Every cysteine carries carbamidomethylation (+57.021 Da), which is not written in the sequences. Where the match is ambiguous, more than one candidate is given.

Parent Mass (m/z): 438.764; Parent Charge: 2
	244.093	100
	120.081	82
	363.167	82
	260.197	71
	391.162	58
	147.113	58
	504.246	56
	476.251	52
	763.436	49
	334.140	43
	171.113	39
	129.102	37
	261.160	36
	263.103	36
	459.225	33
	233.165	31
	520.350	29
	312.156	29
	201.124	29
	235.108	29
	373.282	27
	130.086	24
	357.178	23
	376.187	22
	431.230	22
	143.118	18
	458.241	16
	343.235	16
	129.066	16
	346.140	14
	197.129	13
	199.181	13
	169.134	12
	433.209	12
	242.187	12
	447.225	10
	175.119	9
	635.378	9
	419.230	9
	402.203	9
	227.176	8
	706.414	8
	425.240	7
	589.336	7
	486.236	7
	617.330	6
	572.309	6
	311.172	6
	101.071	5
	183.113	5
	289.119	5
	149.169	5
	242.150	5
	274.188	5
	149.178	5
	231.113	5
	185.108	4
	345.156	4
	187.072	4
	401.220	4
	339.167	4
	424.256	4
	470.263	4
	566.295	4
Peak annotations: y1 +K 147.113; y2 +L 260.197; y3 +L 373.282; y4 +F 520.350; y5 +D 635.378; y6 +A 706.414; y7 +G 763.436; b2 +IG 171.113; b3 +A 242.150; b4 +D 357.178; b5 +F 504.246; b6 +L 617.330; y1-H2O 129.102; y1-NH3 130.086; y2-H2O 242.187; b4-H2O 339.167; b5-H2O 486.236; a2 143.118; a5 476.251; a6 589.336; internal GAD 244.093; internal ADF 334.140; internal DFL 376.187; internal GADF 391.162; internal ADFL 447.225; immonium F 120.081
Putative IDs:
* IGADFLLK	99%
Mods: none
Backbone bonds with an ion: 7 of 7
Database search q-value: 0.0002
Order not fixed by the main ion series: none

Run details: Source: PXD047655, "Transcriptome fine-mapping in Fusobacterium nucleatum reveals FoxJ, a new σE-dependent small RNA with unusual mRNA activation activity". The specimen is from Fusobacterium nucleatum subsp. nucleatum ATCC 23726. Experimental condition: strain: ATCC 23726; material: cells; genome: NZ_CP028109.1. Peptides were generated by digestion with trypsin. Spectra from Orbitrap Fusion, fragmentation method HCD.